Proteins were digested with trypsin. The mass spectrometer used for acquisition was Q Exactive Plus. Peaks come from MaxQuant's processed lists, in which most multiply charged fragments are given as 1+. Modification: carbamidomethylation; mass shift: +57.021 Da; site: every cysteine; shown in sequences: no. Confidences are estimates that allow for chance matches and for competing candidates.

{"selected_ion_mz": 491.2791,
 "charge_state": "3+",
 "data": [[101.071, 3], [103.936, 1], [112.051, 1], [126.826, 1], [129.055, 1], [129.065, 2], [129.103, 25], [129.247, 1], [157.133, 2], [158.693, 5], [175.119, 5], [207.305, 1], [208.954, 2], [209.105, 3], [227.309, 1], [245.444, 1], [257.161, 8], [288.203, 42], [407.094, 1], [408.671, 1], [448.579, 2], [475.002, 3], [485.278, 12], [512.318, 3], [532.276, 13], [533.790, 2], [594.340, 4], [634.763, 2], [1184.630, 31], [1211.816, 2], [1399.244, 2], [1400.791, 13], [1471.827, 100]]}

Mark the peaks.
y1 = 175.119 | y2 = 288.203 | y4 = 532.276 | y10^2 = 594.340 | y13 = 1400.791 | b2 = 129.065 | b6 = 512.318 | b12 = 1184.630 | a2 = 101.071 | precursor-H2O^3 = 485.278 | precursor = 1471.827

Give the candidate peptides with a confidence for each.
AGGVKVVNSKEDIR
Probability correct: 0.99

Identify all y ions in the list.
y1, y2, y4, y10 and y13.

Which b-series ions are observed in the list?
b2, b6 and b12.

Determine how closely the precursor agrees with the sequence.
The m/z should be 491.2791 in theory, so the error is 0.0 ppm.